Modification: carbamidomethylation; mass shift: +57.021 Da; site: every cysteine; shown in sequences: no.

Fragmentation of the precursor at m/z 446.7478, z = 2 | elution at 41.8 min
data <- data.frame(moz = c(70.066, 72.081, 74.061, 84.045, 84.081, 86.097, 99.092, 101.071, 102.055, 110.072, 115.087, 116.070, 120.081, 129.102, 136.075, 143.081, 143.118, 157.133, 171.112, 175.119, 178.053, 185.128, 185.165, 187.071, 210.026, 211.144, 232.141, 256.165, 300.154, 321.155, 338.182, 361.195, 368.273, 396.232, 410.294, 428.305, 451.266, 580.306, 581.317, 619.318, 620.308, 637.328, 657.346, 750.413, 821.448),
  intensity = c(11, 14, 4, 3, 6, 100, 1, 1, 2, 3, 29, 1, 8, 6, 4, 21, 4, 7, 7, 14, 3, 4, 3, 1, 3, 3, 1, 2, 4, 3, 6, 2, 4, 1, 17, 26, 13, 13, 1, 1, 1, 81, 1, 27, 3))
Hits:
1. AALGEIYR 99%
Organism: Amycolatopsis mediterranei | Neutral mass: 891.481 Da | Residues whose order the peaks leave open: none
Fragment matches: y1 at 175.119 | y2 at 338.182 | y3 at 451.266 | y4 at 580.306 | y5 at 637.328 | y6 at 750.413 | y7 at 821.448 | b2 at 143.081 | b3 at 256.165 | y2-NH3 at 321.155 | y5-H2O at 619.318 | y5-NH3 at 620.308 | a2 at 115.087 | int. LG-CO at 143.118 | int. AL-CO at 157.133 | int. LG at 171.112 | int. AL at 185.128 | int. GE at 187.071 | int. LGE at 300.154 | imm(E-H2O) at 84.045 | imm(L/I) at 86.097 | imm(E) at 102.055 | imm(Y) at 136.075

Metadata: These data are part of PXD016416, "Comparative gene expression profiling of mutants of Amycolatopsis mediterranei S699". organism=Amycolatopsis mediterranei S699. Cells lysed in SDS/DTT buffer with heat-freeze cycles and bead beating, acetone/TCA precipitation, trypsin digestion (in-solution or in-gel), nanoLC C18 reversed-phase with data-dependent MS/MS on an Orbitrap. Proteins were digested with trypsin. Source instrument: Q Exactive.